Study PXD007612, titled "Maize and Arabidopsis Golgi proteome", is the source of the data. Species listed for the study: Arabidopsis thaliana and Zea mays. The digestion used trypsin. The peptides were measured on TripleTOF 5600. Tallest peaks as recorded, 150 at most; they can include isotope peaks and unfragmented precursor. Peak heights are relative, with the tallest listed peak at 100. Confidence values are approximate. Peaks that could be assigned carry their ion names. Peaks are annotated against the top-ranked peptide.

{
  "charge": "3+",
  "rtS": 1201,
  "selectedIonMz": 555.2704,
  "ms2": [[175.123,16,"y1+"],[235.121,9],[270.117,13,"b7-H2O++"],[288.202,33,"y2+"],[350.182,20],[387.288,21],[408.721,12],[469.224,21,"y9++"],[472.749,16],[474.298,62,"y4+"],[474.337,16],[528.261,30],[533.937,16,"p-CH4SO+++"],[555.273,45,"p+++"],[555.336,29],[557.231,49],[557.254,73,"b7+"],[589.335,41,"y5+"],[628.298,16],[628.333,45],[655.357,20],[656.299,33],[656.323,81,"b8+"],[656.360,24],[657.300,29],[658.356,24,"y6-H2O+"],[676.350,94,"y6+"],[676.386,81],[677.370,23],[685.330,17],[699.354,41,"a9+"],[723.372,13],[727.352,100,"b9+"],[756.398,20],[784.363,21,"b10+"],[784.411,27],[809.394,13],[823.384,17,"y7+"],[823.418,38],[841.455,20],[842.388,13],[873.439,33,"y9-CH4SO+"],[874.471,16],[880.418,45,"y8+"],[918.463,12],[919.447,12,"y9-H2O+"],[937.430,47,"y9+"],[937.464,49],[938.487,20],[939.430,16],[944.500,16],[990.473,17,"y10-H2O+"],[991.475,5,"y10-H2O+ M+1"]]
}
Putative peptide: GRDGGGGVAGGM[+15.9949]SDSVLR
Reliability: 0.99
Close rivals: none close
Modified residues: oxidation on M12; Elemental formula: C64H110N24O26S; Theoretical neutral mass: 1662.7744 Da; Error: +9.0 ppm; Bonds covered: 10 of 17; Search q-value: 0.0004